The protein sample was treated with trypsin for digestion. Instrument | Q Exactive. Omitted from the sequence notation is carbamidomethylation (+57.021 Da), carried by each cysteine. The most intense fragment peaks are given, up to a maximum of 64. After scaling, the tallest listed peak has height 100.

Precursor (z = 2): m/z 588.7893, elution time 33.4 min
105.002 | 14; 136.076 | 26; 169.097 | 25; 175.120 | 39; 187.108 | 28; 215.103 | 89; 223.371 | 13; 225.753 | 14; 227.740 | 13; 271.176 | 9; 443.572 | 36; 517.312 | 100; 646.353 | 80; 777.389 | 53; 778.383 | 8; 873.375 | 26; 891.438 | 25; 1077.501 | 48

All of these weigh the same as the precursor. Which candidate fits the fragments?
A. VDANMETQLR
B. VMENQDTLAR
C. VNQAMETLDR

A - VDANMETQLR. Matched b and y ions per candidate: 7 for A, 2 for B and 2 for C.

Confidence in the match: 99%
Peak annotations:
y1: 175.120
a2: 187.108
b2: 215.103
y2-NH3: 271.176
y4: 517.312
y5: 646.353
y6: 777.389
y7: 891.438
y9: 1077.501